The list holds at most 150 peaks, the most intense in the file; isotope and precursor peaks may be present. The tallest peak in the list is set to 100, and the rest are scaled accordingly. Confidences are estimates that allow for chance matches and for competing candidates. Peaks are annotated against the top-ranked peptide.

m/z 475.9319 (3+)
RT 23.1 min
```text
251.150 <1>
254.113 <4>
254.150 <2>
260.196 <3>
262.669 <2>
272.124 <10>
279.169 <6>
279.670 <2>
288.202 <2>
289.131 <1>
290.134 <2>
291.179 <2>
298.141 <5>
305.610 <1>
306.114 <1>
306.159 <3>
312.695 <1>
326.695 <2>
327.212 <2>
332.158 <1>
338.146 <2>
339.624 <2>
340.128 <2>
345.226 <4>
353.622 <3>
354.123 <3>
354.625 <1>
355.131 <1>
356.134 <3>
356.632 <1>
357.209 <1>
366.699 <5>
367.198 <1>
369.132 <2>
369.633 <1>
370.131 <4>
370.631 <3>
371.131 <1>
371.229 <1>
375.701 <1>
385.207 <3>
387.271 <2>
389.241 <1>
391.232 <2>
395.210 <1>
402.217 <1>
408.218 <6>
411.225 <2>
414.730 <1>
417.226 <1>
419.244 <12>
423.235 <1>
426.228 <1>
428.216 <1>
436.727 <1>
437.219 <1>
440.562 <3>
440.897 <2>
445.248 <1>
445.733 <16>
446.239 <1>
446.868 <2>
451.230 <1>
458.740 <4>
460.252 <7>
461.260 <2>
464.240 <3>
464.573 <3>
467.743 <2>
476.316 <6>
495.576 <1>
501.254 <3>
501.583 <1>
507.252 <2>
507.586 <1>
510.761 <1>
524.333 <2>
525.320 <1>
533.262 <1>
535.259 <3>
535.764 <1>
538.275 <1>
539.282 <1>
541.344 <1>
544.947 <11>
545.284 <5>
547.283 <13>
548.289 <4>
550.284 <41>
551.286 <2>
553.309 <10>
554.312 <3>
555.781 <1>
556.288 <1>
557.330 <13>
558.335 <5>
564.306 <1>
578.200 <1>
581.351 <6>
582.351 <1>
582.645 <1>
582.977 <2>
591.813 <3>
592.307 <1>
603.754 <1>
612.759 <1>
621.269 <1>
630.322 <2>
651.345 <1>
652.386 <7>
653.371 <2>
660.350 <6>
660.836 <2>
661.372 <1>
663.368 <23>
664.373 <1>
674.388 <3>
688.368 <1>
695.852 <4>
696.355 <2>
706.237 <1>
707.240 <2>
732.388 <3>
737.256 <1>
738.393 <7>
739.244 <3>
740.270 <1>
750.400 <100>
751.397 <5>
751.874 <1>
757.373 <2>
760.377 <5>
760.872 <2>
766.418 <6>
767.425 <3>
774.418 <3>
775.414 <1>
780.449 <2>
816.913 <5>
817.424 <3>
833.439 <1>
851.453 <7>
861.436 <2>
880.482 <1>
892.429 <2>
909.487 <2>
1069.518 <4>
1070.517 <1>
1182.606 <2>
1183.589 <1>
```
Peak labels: 345.226 = y3 | 460.252 = y4 | 547.283 = y5 | 774.418 = y7 | 550.284 = y10^2 | 367.198 = y10^3 | 327.212 = b3 | 553.309 = b5 | 652.386 = b6 | 326.695 = b6^2 | 766.418 = b7 | 757.373 = y7-NH3 | 548.289 = y5 iso1 | 554.312 = b5 iso1 | 767.425 = b7 iso1
Putative peptide: GRLPEVNLSDVAR
Confidence: 99%
Monoisotopic mass: 1424.7736 Da
Intensity explained: 19%
Backbone bonds with an ion: 7 of 12
Species: Myxococcus xanthus
Residues the ladder does not order: G1-L3, P4-E5, V11-R13

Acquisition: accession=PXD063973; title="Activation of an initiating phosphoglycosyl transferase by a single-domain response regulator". Sample source (organism): Myxococcus xanthus DK 1622. Sample conditions: strain: DK1622 background; material: cells. The digesting enzyme was trypsin. These are HCD spectra acquired on Orbitrap Exploris 480.